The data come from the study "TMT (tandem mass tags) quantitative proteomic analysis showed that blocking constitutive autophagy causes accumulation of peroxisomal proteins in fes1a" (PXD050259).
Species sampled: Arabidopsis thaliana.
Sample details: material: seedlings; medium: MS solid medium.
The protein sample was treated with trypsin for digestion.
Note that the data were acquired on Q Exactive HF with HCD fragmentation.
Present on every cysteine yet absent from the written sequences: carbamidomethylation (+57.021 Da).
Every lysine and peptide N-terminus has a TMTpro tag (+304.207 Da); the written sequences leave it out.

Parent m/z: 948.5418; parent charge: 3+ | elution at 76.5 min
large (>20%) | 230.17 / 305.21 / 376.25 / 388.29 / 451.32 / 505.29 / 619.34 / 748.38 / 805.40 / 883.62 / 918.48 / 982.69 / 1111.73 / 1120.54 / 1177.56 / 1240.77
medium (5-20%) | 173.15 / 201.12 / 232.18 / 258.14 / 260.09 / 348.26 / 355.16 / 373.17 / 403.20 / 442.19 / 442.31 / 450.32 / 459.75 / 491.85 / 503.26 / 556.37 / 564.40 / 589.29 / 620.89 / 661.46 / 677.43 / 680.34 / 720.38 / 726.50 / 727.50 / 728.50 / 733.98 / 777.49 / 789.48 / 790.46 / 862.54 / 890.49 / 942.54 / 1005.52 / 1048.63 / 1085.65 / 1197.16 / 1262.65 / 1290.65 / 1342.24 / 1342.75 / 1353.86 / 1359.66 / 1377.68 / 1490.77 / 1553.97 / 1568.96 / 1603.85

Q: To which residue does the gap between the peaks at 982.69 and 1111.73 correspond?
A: The gap amounts to 129.04; the matching residue is glutamate (E) at residue mass 129.04.

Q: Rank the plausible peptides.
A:
1) AENEGLSDGLSLIEEVKK [high]

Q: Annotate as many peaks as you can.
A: 201.12 -> internal LS, 258.14 -> internal GLS, 260.09 -> internal SDG, 305.21 -> cleaved tag, 348.26 -> a1, 373.17 -> internal GLSD, 376.25 -> b1, 442.31 -> y2(2+), 451.32 -> y1, 491.85 -> y3(2+), 505.29 -> b2, 556.37 -> y4(2+), 619.34 -> b3, 620.89 -> y5(2+), 677.43 -> y6(2+), 720.38 -> a4, 733.98 -> y7(2+), 748.38 -> b4, 777.49 -> y8(2+), 790.46 -> internal EEVK, 805.40 -> b5, 862.54 -> y10(2+), 883.62 -> y2, 890.49 -> a6, 918.48 -> b6, 942.54 -> parent-18(3+), 982.69 -> y3, 1005.52 -> b7, 1048.63 -> y14(2+), 1111.73 -> y4, 1120.54 -> b8, 1177.56 -> b9, 1197.16 -> b17(2+), 1240.77 -> y5, 1262.65 -> a10, 1290.65 -> b10, 1353.86 -> y6, 1359.66 -> b11-18, 1377.68 -> b11, 1490.77 -> b12, 1553.97 -> y8, 1603.85 -> b13

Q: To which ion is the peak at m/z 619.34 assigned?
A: At m/z 619.34 the ion is b3, which denotes the first 3 residues (AEN), charge 1+.

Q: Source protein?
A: Thylakoid lumenal 29 kDa protein, chloroplastic (TL29, P82281), residues 149 to 166; number of other genes with the same peptide: 2.